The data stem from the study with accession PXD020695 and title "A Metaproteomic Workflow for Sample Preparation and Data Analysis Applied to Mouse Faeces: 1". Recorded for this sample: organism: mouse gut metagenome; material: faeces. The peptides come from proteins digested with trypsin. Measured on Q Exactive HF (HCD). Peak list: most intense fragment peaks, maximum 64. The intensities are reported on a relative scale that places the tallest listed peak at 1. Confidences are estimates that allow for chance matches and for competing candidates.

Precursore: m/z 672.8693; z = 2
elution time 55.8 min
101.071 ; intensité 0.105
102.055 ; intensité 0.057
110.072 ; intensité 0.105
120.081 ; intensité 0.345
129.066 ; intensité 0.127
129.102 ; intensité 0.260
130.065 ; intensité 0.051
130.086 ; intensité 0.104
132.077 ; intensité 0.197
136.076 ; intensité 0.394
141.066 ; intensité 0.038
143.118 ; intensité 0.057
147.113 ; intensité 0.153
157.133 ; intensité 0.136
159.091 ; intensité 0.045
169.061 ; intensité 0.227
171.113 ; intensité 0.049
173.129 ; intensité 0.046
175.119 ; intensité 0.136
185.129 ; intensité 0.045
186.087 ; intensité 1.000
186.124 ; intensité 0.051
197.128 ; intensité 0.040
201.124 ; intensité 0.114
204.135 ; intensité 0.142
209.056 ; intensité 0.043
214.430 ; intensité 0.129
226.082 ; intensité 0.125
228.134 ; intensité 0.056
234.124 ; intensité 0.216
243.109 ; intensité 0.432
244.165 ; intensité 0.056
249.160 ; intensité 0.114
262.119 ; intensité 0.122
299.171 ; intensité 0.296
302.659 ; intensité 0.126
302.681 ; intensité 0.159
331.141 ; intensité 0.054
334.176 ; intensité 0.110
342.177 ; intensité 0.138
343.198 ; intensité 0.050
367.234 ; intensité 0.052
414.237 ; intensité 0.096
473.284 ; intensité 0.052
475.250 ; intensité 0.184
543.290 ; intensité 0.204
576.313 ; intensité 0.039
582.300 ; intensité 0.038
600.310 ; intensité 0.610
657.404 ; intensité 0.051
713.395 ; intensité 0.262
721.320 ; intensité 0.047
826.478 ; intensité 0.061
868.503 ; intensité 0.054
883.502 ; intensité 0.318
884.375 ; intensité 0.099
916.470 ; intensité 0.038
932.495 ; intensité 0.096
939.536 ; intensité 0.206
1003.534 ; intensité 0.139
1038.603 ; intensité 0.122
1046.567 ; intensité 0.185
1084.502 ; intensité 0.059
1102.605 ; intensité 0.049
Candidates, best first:
1. GQIYGLLGPNGAGK: 0.50
2. GQLYGLIGPNGAGK: 0.50
The I/L forms fit the peaks equally well.
Measured neutral mass: 1343.724 Da
Marked peaks, assuming the first:
186.087: b(2)
600.310: y(7)
243.109: internal-NGA
136.076: immonium Y
883.502: y(10)
299.171: b(3)
713.395: y(8)
129.102: y(1)-H2O
169.061: b(2)-NH3
543.290: y(6)
1046.567: y(11)
147.113: y(1)
204.135: y(2)
129.066: internal-GA
334.176: internal-IYG
101.071: immonium Q
130.086: y(1)-NH3
826.478: y(9)
143.118: internal-GL-CO
186.124: y(2)-H2O
171.113: internal-GL